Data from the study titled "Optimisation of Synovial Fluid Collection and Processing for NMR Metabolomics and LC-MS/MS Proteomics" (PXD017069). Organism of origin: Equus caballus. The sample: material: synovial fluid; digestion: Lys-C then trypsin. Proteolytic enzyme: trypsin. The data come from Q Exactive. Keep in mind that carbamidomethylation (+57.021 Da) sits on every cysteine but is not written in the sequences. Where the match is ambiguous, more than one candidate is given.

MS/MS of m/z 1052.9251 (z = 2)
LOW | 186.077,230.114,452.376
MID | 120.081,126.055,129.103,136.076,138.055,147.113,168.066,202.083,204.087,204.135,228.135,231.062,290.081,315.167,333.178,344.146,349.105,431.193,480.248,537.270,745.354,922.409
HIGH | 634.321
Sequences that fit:
  DDINSYECWCQPGFEGK 0.99
Modifications: only the fixed ones
Mass error: +2.6 ppm
Explained intensity: 80%
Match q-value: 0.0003
From protein: Coagulation factor IX (F9, F6RFT9)
Order not shown by the fragments: N4-W9, C10-Q11
Ion assignments: {"y_1": 147.113, "y_2": 204.135, "y_3": 333.178, "y_4": 480.248, "y_5": 537.270, "y_6": 634.321, "y_8": 922.409, "b_2": 231.062, "b_3": 344.146, "y_1-H2O": 129.103, "y_3-H2O": 315.167, "y_7-NH3": 745.354, "internal NS": 202.083, "internal IN": 228.135, "internal EC": 290.081, "internal PGFE": 431.193, "imm F": 120.081, "imm Y": 136.076}